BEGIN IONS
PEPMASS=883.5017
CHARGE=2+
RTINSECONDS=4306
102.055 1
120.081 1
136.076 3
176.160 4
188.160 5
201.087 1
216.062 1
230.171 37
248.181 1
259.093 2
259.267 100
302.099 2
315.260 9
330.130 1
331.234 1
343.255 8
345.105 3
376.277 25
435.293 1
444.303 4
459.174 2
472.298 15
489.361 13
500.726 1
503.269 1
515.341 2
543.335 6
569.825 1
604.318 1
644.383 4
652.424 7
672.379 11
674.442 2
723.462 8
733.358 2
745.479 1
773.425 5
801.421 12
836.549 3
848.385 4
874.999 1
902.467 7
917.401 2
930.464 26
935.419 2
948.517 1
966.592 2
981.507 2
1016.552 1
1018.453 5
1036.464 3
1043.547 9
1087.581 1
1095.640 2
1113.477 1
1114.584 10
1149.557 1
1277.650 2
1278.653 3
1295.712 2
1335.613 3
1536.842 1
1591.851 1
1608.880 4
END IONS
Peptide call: (tmt)-LEAEEEIAYIK(tmt) (prob. 50%); else (tmt)-IEAEEEIAYIK(tmt) (prob. 50%)
These differ only by I and L, which have the same mass.
Measured neutral mass: 1764.989 Da
Annotation, assuming the first:
102.055,immonium E
136.076,immonium Y
201.087,int(EA)
230.171,intact tag
259.093,int(EE)
315.260,a(1)
330.130,int(EAE)
343.255,b(1)
376.277,y(1)
444.303,a(2)
459.174,int(EAEE)
472.298,b(2)
489.361,y(2)
515.341,a(3)
543.335,b(3)
644.383,a(4)
652.424,y(3)
672.379,b(4)
723.462,y(4)
773.425,a(5)
801.421,b(5)
836.549,y(5)
874.999,precursor-NH3²⁺
902.467,a(6)
930.464,b(6)
1043.547,b(7)
1114.584,b(8)
1277.650,b(9)
1278.653,b(9) 13C
Likely interfering peptide: (tmt)-SGETEDSTIADIAVATNAGQIK(tmt) [z=3] - b(3) 503.269, b(4) 604.318, y(4) 674.442, b(5) 733.358, y(5) 745.479, b(6) 848.385, b(7) 935.419, b(8) 1036.464, b(9) 1149.557, b(11) 1335.613

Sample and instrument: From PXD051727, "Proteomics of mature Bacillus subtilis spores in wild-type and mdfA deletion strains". Species: Bacillus subtilis PY79. Experimental condition: strain: PY79; material: mature spores; extract: high pH reversed-phase peptide fraction; fraction: 1. The digest was prepared with trypsin. Recorded on Orbitrap Fusion.